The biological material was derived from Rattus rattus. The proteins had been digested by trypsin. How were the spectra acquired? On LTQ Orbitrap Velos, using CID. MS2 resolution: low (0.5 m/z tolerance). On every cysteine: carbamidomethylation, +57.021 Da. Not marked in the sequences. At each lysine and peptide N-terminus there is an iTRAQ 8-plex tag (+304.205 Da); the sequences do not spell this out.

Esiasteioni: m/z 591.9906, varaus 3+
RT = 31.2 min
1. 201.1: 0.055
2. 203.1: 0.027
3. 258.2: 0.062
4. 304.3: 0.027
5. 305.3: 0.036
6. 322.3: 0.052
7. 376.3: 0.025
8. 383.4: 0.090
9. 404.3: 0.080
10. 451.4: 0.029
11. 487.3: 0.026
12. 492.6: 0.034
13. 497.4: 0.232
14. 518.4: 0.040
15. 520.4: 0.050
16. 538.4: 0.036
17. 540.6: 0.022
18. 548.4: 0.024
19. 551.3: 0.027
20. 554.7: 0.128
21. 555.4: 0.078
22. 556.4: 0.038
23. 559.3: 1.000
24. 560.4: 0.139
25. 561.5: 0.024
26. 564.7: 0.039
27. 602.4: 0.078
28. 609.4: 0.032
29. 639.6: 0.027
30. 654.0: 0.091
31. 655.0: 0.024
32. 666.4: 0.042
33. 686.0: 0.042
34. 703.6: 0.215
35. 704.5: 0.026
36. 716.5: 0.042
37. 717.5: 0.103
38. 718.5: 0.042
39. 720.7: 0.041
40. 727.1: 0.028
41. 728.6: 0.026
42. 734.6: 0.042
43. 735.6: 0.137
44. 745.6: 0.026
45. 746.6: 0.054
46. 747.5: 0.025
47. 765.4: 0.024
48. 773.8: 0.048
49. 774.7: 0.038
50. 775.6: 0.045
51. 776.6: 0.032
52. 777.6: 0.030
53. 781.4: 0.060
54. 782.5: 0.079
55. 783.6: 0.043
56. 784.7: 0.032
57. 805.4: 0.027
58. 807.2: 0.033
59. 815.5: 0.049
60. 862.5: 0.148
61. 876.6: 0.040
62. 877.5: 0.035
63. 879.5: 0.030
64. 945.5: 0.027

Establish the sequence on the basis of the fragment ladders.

The precursor at m/z 591.9906 with charge 3+ has a neutral mass of 1772.950 Da.

Beginning at water plus a proton (19.018), read the y ions from the C-terminus:
y1 451.4: +432.4 = K(+304.21)
y2 538.4: +87.0 = S
y3 609.4: +71.0 = A
y4 765.4: +156.0 = R
Step from the final y ion to the whole peptide (MH+): 1008.6 = residues not identified by this step

b series read N-terminus first; origin at a proton (1.007):
b1 404.3: +403.3 = V with the terminal +304.21
b2 551.3: +147.0 = tentatively F, or M(+15.99)
b3 666.4: +115.1 = D
b4 781.4: +115.0 = D

Given the precursor mass, the b ion at 781.4 and the y ion at 765.4 break bonds that are 228.2 apart: a gap that could be D + L/I, or E + V, or M + P, or N + N

These steps get as far as V(147.0 Da)DD(228.2 Da)RASK, leaving the gaps open.

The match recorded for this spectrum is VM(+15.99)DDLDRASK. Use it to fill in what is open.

M(+15.99) accounts for the 147.0 gap (calc. 147.035).
LD accounts for the 228.2 gap (calc. 228.111).
Calculated mass 1772.955 Da; observed 1772.950 Da.

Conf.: almost certain
Fragment annotation:
| m/z | ion |
|---|---|
| 376.3 | a1 |
| 383.4 | y4++ |
| 404.3 | b1 |
| 451.4 | y1 |
| 497.4 | y6++ |
| 538.4 | y2 |
| 551.3 | b2 |
| 554.7 | y7++ |
| 609.4 | y3 |
| 666.4 | b3 |
| 765.4 | y4 |
| 781.4 | b4 |
| 862.5 | y5-H2O |